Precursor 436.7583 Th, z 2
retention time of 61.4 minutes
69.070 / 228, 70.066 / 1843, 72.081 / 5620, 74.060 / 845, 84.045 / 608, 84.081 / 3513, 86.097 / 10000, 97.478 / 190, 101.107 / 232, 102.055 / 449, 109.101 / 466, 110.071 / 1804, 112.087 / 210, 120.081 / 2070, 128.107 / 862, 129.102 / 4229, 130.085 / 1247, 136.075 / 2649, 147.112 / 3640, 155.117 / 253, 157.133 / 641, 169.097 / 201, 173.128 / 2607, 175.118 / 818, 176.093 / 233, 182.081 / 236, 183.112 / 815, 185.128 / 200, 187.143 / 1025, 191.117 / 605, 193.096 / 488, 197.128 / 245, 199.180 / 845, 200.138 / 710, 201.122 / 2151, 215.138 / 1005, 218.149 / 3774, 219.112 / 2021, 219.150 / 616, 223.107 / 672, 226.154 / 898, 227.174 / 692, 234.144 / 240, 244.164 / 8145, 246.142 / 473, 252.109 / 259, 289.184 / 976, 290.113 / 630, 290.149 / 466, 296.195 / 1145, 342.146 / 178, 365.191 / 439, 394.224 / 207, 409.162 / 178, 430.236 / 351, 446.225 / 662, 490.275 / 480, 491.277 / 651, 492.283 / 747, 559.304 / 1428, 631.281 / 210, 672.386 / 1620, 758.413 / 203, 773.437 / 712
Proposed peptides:
- VTILSDPK (high)
Formula: C39H69N9O13
Precursor mass error: +0.6 ppm
Intensity explained: 67%
Bonds covered: 6 of 7
Species: Saccharomyces cerevisiae
Annotation: 86.097 imm L/I, 244.164 y2, 72.081 imm V, 129.102 y1-H2O, 147.112 y1, 84.081 imm K-NH3, 173.128 a2, 201.122 b2, 70.066 imm P, 672.386 y6, 559.304 y5, 130.085 y1-NH3, 296.195 b3-H2O, 187.143 int. TI-CO, 215.138 int. TI, 226.154 y2-H2O, 199.180 int. IL-CO, 74.060 imm T, 183.112 b2-H2O, 773.437 y7, 227.174 int. IL, 446.225 y4, 197.128 int. TI-H2O, 101.107 imm K

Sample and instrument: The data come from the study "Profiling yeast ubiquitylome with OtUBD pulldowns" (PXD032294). Organism: Saccharomyces cerevisiae. Experimental condition: material: whole cell lysate, affinity pulldown eluate; medium: YPD; time: mid-exponential phase. The enzyme used for digestion was trypsin. The spectra were recorded on Q Exactive.